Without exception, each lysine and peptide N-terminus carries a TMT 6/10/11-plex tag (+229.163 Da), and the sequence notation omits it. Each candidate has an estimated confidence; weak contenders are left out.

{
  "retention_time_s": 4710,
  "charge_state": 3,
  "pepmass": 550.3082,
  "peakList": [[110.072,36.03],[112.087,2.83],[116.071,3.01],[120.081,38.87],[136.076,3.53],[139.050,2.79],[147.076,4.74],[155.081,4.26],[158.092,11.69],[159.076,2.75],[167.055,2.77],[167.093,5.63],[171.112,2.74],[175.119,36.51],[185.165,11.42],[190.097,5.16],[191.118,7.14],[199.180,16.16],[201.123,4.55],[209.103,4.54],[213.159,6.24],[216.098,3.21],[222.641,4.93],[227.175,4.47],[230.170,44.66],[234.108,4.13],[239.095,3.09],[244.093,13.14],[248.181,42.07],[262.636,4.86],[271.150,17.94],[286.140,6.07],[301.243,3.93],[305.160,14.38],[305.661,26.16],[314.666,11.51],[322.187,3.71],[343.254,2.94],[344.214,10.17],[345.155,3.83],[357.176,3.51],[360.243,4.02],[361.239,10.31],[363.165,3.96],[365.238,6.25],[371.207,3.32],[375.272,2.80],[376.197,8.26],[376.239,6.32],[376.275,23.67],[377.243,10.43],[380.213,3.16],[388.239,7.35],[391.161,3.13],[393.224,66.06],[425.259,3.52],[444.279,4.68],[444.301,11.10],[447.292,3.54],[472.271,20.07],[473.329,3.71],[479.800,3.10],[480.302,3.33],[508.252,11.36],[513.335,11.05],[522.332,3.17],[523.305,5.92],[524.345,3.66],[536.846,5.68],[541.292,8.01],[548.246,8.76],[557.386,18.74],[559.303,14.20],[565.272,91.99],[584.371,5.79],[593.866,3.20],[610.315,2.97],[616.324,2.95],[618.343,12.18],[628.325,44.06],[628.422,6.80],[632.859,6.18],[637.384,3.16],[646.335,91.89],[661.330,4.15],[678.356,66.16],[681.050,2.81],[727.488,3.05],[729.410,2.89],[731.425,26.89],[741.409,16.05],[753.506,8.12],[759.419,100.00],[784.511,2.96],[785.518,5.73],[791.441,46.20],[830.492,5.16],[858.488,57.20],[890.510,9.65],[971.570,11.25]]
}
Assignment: NQSSLVLIGDAFR
Estimated probability: 99%
Modified residues: only the fixed ones
Calculated monoisotopic mass: 1647.9147 Da
Precursor mass error: -7.2 ppm
Backbone bonds with an ion: 12 of 12
Residues whose order the peaks leave open: none
Annotation:
- b5, 759.42
- y5, 565.27
- b4, 646.34
- y6, 678.36
- y3, 393.22
- b6, 858.49
- y7, 791.44
- cleaved tag, 230.17
- b4-18, 628.33
- F immonium, 120.08
- y1, 175.12
- a5, 731.43
- b2, 472.27
- internal-LI-28, 199.18
- b5-18, 741.41
- y2-17, 305.16
- b3, 559.30
- internal-GDA, 244.09
- a4, 618.34
- y1-17, 158.09
- internal-LV-28, 185.17
- y4, 508.25
- b7, 971.57
- b1, 344.21
- y8, 890.51
- y5-17, 548.25
- y3-17, 376.20
- b3-18, 541.29
- internal-LV, 213.16
- internal-IGD, 286.14
- a6, 830.49
- a2, 444.28
- internal-SL, 201.12
- internal-LI, 227.18
- y6-17, 661.33
- y2, 322.19
- internal-IGDA, 357.18
- internal-QS, 216.10
- internal-GDAF, 391.16
- R-17 immonium, 112.09
- internal-IG, 171.11

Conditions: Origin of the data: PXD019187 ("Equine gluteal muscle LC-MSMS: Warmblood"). Organism: Equus caballus. Sample details: strain: Warmblood; material: gluteus medius muscle; mixed groups: myofibrillar myopathy and control horses in one TMT10 set; extract: RIPA buffer protein extract, tryptic peptides. The sample was digested using trypsin. The mass spectrometer was Q Exactive HF.